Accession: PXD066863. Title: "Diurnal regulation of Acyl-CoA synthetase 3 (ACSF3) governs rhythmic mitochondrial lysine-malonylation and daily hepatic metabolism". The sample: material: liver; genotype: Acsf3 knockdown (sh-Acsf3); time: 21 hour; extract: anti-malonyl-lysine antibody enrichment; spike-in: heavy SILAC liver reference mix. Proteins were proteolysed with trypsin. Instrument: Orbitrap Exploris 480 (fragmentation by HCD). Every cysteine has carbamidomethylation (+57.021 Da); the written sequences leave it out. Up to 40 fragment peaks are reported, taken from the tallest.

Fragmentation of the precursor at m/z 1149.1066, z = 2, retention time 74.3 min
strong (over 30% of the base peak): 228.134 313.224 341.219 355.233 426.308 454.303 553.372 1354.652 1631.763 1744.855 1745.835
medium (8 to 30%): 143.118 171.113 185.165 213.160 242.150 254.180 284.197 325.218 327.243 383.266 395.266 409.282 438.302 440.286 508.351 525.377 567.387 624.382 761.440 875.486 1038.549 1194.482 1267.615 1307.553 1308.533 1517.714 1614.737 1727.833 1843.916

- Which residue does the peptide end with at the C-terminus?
  Lysine, written K.

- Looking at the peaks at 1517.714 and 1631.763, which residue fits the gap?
  gap=114.049; residue=asparagine (N); residue mass=114.043

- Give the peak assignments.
  y2 = 254.180, y3 = 325.218, y4 = 438.302, y5 = 624.382, y6 = 761.440, y7 = 875.486, y8 = 1038.549, y10 = 1267.615, y11 = 1354.652, y12 = 1517.714, y13 = 1631.763, y14 = 1744.855, y15 = 1843.916, b2 = 171.113, b3 = 228.134, b4 = 341.219, b5 = 454.303, b6 = 553.372, y13-NH3 = 1614.737, a2 = 143.118, a4 = 313.224, a5 = 426.308, a6 = 525.377, int. LV-CO = 185.165, int. LV = 213.160, int. AGL = 242.150, int. GLL = 284.197, int. AGLL = 355.233, int. GLLV = 383.266, int. LVLN = 440.286

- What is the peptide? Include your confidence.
  1) VAGLLVLNYSNDYNHWLATK[+6.0201] 99%